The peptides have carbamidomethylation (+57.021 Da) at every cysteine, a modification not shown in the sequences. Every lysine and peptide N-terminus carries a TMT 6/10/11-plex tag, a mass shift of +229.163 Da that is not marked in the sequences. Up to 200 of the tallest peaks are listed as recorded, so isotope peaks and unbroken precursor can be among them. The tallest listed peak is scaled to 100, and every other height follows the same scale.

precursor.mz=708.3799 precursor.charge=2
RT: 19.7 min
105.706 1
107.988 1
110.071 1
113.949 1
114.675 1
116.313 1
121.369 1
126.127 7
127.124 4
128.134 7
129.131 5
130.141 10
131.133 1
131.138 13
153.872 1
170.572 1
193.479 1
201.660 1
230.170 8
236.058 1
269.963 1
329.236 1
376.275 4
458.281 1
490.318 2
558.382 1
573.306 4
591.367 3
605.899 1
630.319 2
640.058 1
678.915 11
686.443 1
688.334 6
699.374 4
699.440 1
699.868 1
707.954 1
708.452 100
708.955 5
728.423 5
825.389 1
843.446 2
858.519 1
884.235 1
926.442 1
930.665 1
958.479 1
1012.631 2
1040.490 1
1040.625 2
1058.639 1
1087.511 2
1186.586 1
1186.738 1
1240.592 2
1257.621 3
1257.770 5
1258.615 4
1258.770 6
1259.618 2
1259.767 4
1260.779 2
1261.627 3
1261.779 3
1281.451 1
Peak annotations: 376.28 [y1 +K] | 490.32 [y2 +N] | 591.37 [y3 +T] | 728.42 [y4 +H] | 843.45 [y5 +D] | 958.48 [y6 +D] | 1087.51 [y7 +E] | 329.24 [b1 +V] | 458.28 [b2 +E] | 573.31 [b3 +D] | 688.33 [b4 +D] | 825.39 [b5 +H] | 926.44 [b6 +T] | 1040.49 [b7 +N] | 699.37 [prec-H2O++] | 699.87 [prec-NH3++] | 110.07 [imm(H)] | 230.17 [tag ion] | 126.13 [tag reporter] | 127.12 [tag reporter] | 128.13 [tag reporter] | 129.13 [tag reporter] | 130.14 [tag reporter] | 131.13 [tag reporter] | 131.14 [tag reporter]
Match: VEDDHTNK, high
Error: -0.4 ppm; Bonds covered: 7 of 7; Species: Felis catus; Precursor neutral mass: 1414.745 Da; Stretches of unproven order: none

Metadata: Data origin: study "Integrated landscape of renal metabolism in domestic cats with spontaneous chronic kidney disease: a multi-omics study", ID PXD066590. Organism: Felis catus. Conditions of this sample: material: kidney cortex. Protein cleavage by trypsin. The instrument was Orbitrap Fusion Lumos.